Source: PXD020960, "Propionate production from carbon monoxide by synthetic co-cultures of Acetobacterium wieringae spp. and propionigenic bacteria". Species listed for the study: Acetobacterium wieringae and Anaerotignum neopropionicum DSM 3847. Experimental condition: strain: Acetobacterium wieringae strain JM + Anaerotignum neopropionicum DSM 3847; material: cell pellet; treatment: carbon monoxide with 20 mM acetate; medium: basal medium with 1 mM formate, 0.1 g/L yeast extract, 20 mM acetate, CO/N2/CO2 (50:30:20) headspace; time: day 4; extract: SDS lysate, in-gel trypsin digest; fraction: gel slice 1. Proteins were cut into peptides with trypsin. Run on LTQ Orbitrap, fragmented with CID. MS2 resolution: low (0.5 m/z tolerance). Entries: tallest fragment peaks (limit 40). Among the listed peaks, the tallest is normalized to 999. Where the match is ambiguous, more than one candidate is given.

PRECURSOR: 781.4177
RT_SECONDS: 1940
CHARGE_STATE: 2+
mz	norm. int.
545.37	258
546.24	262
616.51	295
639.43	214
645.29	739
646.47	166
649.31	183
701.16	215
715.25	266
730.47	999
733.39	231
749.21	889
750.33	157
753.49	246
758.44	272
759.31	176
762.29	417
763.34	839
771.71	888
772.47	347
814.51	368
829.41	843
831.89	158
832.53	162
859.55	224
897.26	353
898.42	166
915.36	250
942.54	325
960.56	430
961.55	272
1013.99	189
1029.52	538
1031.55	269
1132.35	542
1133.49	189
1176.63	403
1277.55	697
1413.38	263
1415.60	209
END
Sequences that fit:
  GAGVTM[Oxidation]SLVNADGILK, 0.99
Calculated mass: 1560.8181 Da; Precursor error: +1.7 ppm; Intensity explained: 41%; Cleavages seen: 10 of 15; Observed mass: 1560.821 Da
Marked peaks: 545.37 -> y5 | 616.51 -> y6 | 730.47 -> y7 | 829.41 -> y8 | 942.54 -> y9 | 1029.52 -> y10 | 1176.63 -> y11 | 1277.55 -> y12 | 639.43 -> y12^2 | 733.39 -> b8 | 832.53 -> b9 | 1132.35 -> b12 | 1415.60 -> b15 | 715.25 -> b8-H2O | 1133.49 -> b12 iso1